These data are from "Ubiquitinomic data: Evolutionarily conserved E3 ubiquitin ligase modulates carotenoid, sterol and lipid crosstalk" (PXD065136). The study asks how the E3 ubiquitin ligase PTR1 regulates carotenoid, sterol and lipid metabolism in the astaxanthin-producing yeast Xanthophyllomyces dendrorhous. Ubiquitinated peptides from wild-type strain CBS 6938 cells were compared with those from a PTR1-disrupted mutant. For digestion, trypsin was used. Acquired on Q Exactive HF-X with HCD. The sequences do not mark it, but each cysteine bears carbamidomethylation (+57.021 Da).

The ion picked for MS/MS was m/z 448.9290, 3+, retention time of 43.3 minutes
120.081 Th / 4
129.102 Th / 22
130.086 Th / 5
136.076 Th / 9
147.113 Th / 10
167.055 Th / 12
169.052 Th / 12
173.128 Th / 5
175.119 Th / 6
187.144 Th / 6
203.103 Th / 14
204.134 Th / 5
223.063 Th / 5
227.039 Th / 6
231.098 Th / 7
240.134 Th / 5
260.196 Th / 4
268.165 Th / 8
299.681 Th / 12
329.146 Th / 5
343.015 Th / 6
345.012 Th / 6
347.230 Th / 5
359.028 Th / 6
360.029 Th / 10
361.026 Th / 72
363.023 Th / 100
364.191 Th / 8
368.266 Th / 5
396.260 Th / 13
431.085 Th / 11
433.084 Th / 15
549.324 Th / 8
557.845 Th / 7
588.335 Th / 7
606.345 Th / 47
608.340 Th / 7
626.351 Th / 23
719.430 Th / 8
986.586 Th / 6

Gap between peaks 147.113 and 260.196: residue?
It works out to 113.083, which fits leucine or isoleucine (L/I) (residue mass 113.084).

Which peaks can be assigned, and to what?
y1 +K = 147.113 | y2 +I = 260.196 | y3 +S = 347.230 | y5 +TT = 549.324 | y6 +G = 606.345 | y7 +L = 719.430 | y10 +PGL = 986.586 | y11^2+ +K = 557.845 | b2 +TE = 231.098 | b6 = 626.351 | y1-H2O = 129.102 | y1-NH3 = 130.086 | y6-H2O = 588.335 | b6-H2O = 608.340 | a2 = 203.103 | PGL internal = 268.165 | KPGL internal = 396.260

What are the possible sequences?
TEKPGLLGTTSIK 0.99

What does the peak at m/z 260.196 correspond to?
That peak, m/z 260.196, is y2: the last 2 residues (IK), charge 1+.

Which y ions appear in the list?
y1, y2, y3, y5, y6, y7, y10 and y11.

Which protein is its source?
Glutathione peroxidase (A0A0F7SFK9), residues 116 to 128.

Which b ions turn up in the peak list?
b2 and b6.